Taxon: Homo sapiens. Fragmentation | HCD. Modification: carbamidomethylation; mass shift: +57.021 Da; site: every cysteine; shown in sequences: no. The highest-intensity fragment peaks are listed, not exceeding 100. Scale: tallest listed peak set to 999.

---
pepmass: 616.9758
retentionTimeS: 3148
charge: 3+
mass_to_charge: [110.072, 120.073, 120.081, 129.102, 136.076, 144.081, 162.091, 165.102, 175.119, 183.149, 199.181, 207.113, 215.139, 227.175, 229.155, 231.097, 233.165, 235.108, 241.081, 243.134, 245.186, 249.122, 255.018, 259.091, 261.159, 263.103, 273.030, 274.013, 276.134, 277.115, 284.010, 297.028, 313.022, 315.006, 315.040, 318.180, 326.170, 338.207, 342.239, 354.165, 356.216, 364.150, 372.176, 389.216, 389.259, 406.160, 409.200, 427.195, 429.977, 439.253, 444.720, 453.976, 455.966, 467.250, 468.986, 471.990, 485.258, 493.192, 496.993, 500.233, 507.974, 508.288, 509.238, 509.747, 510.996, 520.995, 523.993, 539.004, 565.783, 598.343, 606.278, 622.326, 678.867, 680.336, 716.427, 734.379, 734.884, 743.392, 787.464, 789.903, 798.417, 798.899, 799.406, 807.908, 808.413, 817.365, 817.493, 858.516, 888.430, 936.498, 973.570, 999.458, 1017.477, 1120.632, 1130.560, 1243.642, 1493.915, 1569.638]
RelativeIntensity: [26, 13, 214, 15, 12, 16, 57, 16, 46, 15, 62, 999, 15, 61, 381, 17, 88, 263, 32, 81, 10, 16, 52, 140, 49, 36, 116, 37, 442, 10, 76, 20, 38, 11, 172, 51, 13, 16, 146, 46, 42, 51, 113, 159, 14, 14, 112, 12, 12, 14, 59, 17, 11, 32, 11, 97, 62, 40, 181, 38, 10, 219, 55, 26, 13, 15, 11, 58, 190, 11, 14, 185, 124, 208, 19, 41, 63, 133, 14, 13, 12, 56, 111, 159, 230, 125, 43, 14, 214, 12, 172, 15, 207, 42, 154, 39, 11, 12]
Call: SFEELLLEAHGDYGLR
P(correct): 99%
PTMs: none
Formula: C83H125N21O27
Precursor mass error: +0.1 ppm
Share of listed intensity explained: 60%
Bonds covered: 11 of 15
Protein: RWD domain-containing protein 2A (RWDD2A, Q9UIY3)
Peaks accounted for: 175.12 y1 | 508.29 y4 | 680.34 y6 | 409.20 y7++ | 888.43 y8 | 444.72 y8++ | 1017.48 y9 | 509.24 y9++ | 1130.56 y10 | 565.78 y10++ | 1243.64 y11 | 622.33 y11++ | 678.87 y12++ | 743.39 y13++ | 807.91 y14++ | 235.11 b2 | 364.15 b3 | 493.19 b4 | 606.28 b5 | 999.46 y9-H2O | 500.23 y9-H2O++ | 734.38 y13-H2O++ | 798.90 y14-H2O++ | 207.11 a2 | 199.18 internal LL-CO | 215.14 internal EL-CO | 227.18 internal LL | 231.10 internal EE-CO | 241.08 internal EE-H2O | 243.13 internal EL | 259.09 internal EE | 338.21 internal ELL-H2O | 354.17 internal EEL-H2O | 356.22 internal ELL | 372.18 internal EEL | 406.16 internal FEE | 485.26 internal EELL | 110.07 imm. H | 120.08 imm. F | 136.08 imm. Y | 734.88 y13-H2O++ iso1 | 808.41 y14++ iso1